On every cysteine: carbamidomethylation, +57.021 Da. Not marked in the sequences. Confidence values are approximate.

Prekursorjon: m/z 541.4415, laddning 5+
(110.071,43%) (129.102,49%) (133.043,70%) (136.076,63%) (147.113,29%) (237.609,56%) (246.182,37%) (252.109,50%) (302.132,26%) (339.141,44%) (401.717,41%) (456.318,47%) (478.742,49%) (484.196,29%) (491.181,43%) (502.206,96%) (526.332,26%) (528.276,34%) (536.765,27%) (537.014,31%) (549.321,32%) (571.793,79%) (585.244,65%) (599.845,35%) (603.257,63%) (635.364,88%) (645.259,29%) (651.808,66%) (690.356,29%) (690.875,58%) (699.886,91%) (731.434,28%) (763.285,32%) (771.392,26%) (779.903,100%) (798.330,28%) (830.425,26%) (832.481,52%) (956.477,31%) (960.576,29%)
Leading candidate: YKCSVCPDYDLCSVCEGKGLHR
Certainty: tentative
Precursor neutral mass: 2702.171 Da
Peaks accounted for:
immonium H 110.07
immonium C(cam) 133.04
immonium Y 136.08
y8²⁺ 478.74
internal PDYD 491.18
y9²⁺ 528.28
y10²⁺ 571.79
y11²⁺ 651.81
b6 798.33
y8 956.48

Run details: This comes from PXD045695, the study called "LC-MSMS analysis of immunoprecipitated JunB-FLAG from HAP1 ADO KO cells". Species sampled: Homo sapiens. The sample: strain: HAP1; material: cells; genotype: ADO knockout, transfected with JUNB-FLAG plasmid; health: chronic myelogenous leukemia derived cell line; treatment: non-targeting control siRNA; dose: 25 nM siRNA; medium: IMDM; extract: JUNB-FLAG immunoprecipitation (Flag-Trap), Arg-C digest. MS/MS on Orbitrap Eclipse, fragmentation by HCD.